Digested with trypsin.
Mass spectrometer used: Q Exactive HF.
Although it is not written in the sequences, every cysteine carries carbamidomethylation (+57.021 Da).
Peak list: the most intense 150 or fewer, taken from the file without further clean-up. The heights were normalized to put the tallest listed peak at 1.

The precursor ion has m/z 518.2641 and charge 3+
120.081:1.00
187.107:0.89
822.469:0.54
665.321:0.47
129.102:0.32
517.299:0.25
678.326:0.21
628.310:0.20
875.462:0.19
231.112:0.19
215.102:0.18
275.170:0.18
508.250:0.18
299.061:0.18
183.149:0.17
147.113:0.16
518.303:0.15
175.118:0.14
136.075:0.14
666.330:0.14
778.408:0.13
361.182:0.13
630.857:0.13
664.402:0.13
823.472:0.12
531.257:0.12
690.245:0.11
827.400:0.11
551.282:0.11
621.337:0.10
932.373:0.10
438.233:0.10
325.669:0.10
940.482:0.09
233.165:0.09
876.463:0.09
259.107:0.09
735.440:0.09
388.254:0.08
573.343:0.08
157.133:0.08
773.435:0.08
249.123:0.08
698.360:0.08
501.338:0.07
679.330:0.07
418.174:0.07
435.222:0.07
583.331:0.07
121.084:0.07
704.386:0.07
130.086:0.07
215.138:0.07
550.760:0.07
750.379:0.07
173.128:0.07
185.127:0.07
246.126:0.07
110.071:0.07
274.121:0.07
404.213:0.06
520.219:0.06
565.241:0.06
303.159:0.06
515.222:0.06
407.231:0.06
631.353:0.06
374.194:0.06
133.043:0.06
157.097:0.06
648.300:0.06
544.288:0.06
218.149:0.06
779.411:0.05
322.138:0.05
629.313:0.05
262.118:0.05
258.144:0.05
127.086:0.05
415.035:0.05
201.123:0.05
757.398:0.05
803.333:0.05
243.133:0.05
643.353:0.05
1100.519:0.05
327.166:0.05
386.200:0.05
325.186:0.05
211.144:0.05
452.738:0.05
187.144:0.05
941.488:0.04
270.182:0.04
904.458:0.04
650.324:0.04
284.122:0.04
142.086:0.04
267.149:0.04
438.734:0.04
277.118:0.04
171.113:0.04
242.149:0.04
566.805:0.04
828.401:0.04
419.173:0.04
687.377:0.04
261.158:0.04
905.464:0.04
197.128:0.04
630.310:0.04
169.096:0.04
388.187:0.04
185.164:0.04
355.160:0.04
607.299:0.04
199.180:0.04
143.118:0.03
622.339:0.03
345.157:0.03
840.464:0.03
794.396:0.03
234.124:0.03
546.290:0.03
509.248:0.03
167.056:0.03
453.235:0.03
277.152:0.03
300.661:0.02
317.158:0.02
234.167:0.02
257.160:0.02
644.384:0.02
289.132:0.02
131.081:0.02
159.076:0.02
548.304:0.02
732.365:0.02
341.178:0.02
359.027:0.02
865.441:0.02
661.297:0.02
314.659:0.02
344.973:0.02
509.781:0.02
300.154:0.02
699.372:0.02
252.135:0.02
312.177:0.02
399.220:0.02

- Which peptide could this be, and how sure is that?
  CKEIFPINFEGAK (confident, 99%)

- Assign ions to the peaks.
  [(120.081, "immonium F"), (665.321, "y6"), (129.102, "y1-H2O"), (678.326, "b5"), (875.462, "y8"), (275.170, "y3"), (147.113, "y1"), (778.408, "y7"), (531.257, "b4"), (551.282, "y5"), (438.233, "y8²⁺"), (876.463, "y8 13C"), (679.330, "b5 13C"), (418.174, "b3"), (121.084, "immonium F 13C"), (130.086, "y1-NH3"), (404.213, "y4"), (133.043, "a1"), (648.300, "y6-NH3"), (218.149, "y2"), (779.411, "y7 13C"), (258.144, "y3-NH3"), (201.123, "y2-NH3"), (386.200, "y4-H2O"), (325.186, "internal-PIN"), (438.734, "y8²⁺ 13C"), (419.173, "b3 13C"), (257.160, "y3-H2O"), (289.132, "b2"), (661.297, "b5-NH3")]
Probable second peptide in the scan: DVSAYLLQK (2+, m/z 518.79): b2 215.102, y3 388.254, y4 501.338, y5 664.402, y6 735.440, y7 822.469